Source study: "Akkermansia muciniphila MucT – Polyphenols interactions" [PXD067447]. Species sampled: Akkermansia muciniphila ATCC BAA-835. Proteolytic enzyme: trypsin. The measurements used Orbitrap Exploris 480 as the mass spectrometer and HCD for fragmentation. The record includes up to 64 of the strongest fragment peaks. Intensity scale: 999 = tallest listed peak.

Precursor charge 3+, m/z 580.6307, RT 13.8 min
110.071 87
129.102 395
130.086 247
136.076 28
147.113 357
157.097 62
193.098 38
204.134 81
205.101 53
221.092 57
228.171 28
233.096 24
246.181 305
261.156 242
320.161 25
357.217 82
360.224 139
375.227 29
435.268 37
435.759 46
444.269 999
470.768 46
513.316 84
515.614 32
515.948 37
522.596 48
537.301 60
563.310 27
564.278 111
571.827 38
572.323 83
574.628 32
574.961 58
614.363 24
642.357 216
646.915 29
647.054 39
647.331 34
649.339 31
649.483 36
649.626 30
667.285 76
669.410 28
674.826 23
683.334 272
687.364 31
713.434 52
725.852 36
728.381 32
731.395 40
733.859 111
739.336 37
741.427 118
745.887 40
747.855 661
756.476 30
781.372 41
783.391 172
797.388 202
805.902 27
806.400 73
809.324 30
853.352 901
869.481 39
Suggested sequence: TMYRDADKRLDEVK (good, 90%)
Elemental formula: C73H122N22O25S; Share of listed intensity explained: 69%; Backbone bonds with an ion: 6 of 13; From protein: Exopolysaccharide biosynthesis polyprenyl glycosylphosphotransferase (Amuc_0968, B2UQR5); Residues: 316-329; Taxon: Akkermansia muciniphila
Explained peaks: {"y7++": 444.269, "b7": 853.352, "b12++": 747.855, "y1-H2O": 129.102, "y1": 147.113, "y2": 246.181, "b11++": 683.334, "y1-NH3": 130.086, "b13++": 797.388, "y6-H2O": 741.427, "internal-DKRL": 513.316, "y3-H2O": 357.217, "b5": 667.285, "y9++": 537.301, "parent-NH3+++": 574.961, "a2": 205.101, "y7-NH3++": 435.759, "y12-NH3++": 745.887, "y7-H2O++": 435.268, "b12-NH3++": 739.336, "parent-H2O+++": 574.628, "y3": 375.227, "immonium Y": 136.076, "y2-H2O": 228.171, "b2": 233.096, "b11-NH3++": 674.826}